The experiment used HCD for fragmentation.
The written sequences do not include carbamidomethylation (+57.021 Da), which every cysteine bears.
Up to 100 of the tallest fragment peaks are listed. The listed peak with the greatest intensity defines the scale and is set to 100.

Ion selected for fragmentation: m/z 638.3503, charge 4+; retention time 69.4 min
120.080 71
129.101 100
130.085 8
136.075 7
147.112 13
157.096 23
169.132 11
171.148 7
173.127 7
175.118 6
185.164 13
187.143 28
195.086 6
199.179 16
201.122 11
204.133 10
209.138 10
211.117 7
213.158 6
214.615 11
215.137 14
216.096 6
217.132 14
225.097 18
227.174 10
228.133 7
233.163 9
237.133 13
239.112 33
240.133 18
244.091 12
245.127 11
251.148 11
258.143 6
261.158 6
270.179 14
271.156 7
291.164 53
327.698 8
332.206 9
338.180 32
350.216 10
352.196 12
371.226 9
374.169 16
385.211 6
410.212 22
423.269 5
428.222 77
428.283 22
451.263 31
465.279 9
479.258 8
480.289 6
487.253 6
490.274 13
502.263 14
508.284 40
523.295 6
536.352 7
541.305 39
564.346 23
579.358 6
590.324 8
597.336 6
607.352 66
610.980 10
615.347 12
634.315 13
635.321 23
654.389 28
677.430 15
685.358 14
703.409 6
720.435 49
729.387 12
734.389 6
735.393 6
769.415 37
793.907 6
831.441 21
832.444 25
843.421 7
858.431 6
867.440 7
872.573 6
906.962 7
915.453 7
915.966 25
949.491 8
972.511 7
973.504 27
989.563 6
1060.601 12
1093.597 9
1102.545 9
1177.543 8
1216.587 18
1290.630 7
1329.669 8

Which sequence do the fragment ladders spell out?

Since the precursor at m/z 638.3503 has charge 4+, its neutral mass is 2549.372 Da.

The y ladder begins at 19.018 (water plus a proton) and is read from the C-terminus:
y1 147.112: +128.094 = K
y2 204.133: +57.021 = G
y3 291.164: +87.031 = S
y4 428.222: +137.058 = H
y5 541.305: +113.083 = L/I
y6 654.389: +113.084 = L/I
y7 769.415: +115.026 = D
y9 973.504: +204.089 = a gap consistent with F + G
y10 1102.545: +129.041 = E
y11 1216.587: +114.042 = N
y12 1329.669: +113.082 = L/I
Step from the last y ion to MH+: 1220.71 = a gap that this step does not resolve

b ions read from the N-terminal end; the starting point is a proton (1.007):
b ion 157.096: +156.089 = a gap consistent with R, or G + V
b ion 270.179: +113.083 = L/I
b ion 371.226: +101.047 = T
b ion 508.284: +137.058 = H
b ion 607.352: +99.068 = V
b ion 720.435: +113.083 = L/I
b ion 1093.597: +373.162 = a gap that this step does not resolve

From b 1093.597, y 1329.669 and the neutral mass: 128.12 = K

These singly charged ions give only part of the sequence: {156.089}LTHVL{373.162}KLNE{204.089}DLLHSGK. L stands for leucine or isoleucine, which have the same mass.

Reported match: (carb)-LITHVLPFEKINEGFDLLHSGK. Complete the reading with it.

156.089: (carb)-L, 156.090 by calculation
373.162: PFE, 373.164 by calculation
204.089: GF, 204.090 by calculation
Its calculated mass is 2549.364 Da, and the precursor gives 2549.372.

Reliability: 99%
Peak annotations: 120.080 (imm(F)); 129.101 (a_1); 130.085 (y_1-NH3); 147.112 (y_1); 157.096 (b_1); 185.164 (int(VL-CO)); 187.143 (int(IT-CO)); 199.179 (int(LL-CO)); 204.133 (y_2); 209.138 (int(HV-CO)); 211.117 (int(TH-CO)); 213.158 (int(VL)); 214.615 (y_4++); 215.137 (int(IT)); 216.096 (int(NE-CO)); 217.132 (int(PF-CO)); 225.097 (int(HS)); 227.174 (int(LL)); 228.133 (int(IN)); 237.133 (int(HV)); 239.112 (int(TH)); 240.133 (int(EK-H2O)); 244.091 (int(NE)); 245.127 (int(PF)); 251.148 (int(LH)); 258.143 (int(EK)); 270.179 (b_2); 271.156 (y_5++); 291.164 (y_3); 327.698 (y_6++); 338.180 (int(THV)); 350.216 (int(HVL)); 352.196 (int(ITH)); 371.226 (b_3); 374.169 (int(PFE)); 385.211 (y_7++); 410.212 (y_4-H2O); 428.222 (y_4); 451.263 (int(ITHV)); 479.258 (int(DLLH)); 480.289 (a_4); 487.253 (y_9++); 490.274 (b_4-H2O); 502.263 (int(PFEK)); 508.284 (b_4); 523.295 (y_5-H2O); 541.305 (y_5); 579.358 (a_5); 607.352 (b_5); 610.980 (y_16+++); 615.347 (int(PFEKI)); 654.389 (y_6); 720.435 (b_6); 729.387 (y_13++); 769.415 (y_7); 793.907 (y_14++); 858.431 (y_15-H2O++); 867.440 (y_15++); 906.962 (y_16-H2O++); 915.966 (y_16++); 972.511 (y_17++); 973.504 (y_9); 1093.597 (b_9); 1102.545 (y_10); 1216.587 (y_11); 1329.669 (y_12)